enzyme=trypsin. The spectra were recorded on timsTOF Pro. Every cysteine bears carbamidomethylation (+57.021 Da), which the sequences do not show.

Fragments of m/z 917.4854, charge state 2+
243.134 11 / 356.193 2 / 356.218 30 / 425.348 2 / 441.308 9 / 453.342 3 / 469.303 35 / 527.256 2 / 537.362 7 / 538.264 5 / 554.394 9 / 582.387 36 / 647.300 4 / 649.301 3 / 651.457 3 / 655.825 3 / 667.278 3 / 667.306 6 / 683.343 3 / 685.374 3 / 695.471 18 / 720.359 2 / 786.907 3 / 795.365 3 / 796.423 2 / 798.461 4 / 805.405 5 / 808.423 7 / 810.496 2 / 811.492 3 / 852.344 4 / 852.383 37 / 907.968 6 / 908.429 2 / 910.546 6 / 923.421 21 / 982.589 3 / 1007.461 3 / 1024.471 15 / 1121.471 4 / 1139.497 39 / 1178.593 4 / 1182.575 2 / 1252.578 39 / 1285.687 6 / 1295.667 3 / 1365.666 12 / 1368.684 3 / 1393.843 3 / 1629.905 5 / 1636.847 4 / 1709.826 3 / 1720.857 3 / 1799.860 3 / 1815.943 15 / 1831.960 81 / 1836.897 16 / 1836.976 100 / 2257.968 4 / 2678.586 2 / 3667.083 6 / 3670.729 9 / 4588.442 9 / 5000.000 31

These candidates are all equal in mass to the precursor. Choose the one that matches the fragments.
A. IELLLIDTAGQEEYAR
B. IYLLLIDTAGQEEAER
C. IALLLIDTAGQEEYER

The peptide is IELLLIDTAGQEEYAR (A). For the b and y ions, the match counts are 18 for A, 1 for B and 1 for C.

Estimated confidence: 99%
Peak assignments: b2 (243.13), b3 (356.22), a4 (441.31), LLLI internal (453.34), b4 (469.30), y4 (538.26), a5 (554.39), b5 (582.39), y5 (667.31), y12++ (683.34), b6 (695.47), y6 (795.37), y14++ (796.42), b7 (810.50), y7 (852.38), y8 (923.42), b9 (982.59), y9 (1024.47), y10 (1139.50), y11 (1252.58), y12 (1365.67)